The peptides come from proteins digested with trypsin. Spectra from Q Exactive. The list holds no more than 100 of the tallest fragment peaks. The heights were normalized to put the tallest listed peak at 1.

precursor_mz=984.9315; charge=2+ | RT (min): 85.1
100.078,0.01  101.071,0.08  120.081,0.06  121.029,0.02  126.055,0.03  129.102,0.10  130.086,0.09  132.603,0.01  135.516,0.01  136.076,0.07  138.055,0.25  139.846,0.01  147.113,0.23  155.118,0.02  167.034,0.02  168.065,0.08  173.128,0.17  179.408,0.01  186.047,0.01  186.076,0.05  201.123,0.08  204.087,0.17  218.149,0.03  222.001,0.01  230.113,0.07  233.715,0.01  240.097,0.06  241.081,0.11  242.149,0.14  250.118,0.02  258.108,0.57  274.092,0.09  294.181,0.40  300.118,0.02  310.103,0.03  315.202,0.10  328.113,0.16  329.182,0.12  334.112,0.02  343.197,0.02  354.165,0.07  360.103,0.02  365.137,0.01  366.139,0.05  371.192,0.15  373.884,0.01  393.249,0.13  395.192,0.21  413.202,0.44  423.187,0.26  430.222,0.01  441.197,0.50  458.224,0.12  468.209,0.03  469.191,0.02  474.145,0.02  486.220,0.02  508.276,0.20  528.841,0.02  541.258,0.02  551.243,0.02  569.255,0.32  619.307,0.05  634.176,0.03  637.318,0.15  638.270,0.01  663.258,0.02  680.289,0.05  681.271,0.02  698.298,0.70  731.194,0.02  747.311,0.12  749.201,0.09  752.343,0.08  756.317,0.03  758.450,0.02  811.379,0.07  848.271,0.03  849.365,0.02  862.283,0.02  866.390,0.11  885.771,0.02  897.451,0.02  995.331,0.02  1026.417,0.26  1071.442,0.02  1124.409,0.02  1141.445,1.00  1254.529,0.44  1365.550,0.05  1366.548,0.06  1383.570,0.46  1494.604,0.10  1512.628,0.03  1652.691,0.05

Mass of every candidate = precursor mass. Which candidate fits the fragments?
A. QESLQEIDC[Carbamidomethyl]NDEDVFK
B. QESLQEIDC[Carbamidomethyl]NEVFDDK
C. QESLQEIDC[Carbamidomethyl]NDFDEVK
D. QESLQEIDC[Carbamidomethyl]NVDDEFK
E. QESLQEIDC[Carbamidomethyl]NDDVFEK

A, sequence QESLQEIDC[Carbamidomethyl]NDEDVFK. A count of matched b and y ions gives 14 for A, 10 for B, 11 for C, 11 for D and 11 for E.

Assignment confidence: 0.98
Explained peaks: 147.113 (y1) | 294.181 (y2) | 393.249 (y3) | 508.276 (y4) | 637.318 (y5) | 752.343 (y6) | 866.390 (y7) | 1026.417 (y8) | 1141.445 (y9) | 1254.529 (y10) | 1383.570 (y11) | 756.317 (y12 2+) | 258.108 (b2) | 458.224 (b4) | 129.102 (y1-H2O) | 130.086 (y1-NH3) | 619.307 (y5-H2O) | 849.365 (y7-NH3) | 1124.409 (y9-NH3) | 1365.550 (y11-H2O) | 1366.548 (y11-NH3) | 1494.604 (y12-NH3) | 747.311 (y12-H2O 2+) | 240.097 (b2-H2O) | 241.081 (b2-NH3) | 328.113 (b3-NH3) | 441.197 (b4-NH3) | 569.255 (b5-NH3) | 698.298 (b6-NH3) | 811.379 (b7-NH3) | 101.071 (a1) | 230.113 (a2) | 173.128 (internal SL-CO) | 201.123 (internal SL) | 242.149 (internal LQ) | 329.182 (internal SLQ) | 360.103 (internal DED) | 371.192 (internal LQE) | 474.145 (internal NDED) | 486.220 (internal QEID) | 120.081 (immonium F)